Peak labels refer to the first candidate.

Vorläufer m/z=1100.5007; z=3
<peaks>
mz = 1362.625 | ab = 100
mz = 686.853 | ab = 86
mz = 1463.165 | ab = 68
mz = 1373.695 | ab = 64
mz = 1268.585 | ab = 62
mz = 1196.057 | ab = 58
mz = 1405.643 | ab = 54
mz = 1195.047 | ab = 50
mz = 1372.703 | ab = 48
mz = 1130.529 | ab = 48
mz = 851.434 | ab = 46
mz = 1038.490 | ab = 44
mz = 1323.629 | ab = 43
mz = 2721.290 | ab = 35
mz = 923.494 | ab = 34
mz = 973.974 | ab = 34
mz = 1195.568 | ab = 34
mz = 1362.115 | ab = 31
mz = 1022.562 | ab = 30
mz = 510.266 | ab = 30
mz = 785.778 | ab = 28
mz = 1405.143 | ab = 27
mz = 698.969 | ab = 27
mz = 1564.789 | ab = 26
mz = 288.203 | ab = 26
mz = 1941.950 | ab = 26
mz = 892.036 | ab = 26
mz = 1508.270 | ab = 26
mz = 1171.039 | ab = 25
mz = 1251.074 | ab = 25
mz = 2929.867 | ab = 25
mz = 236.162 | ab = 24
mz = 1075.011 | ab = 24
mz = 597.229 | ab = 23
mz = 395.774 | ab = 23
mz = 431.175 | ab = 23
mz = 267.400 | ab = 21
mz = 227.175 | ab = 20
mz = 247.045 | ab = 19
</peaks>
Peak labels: 288.203 (y2 +IR), 1372.703 (y11), 686.853 (y11++), 851.434 (y14++ +LTD), 1130.529 (y19++), 1195.047 (y20++ +E), 1268.585 (y21++ +F), 1405.143 (y23++ +SW), 1405.643 (y23++ 13C)
Best hit: ASAFNSWFENAEEDLTDPVRC[+57.0215]NSLEEIR
Chance of being right: 90%
PTMs: carbamidomethylation on C21
Theoretical neutral mass: 3298.4837 Da
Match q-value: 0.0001
Protein's organism: Sparus aurata
Precursor neutral mass: 3298.480 Da

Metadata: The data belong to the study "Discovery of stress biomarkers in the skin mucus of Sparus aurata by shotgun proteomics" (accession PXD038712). Sample from Sparus aurata. Sample conditions: material: skin mucus; treatment: hypoxia. Protease used: trypsin. Instrument for these spectra: Q Exactive.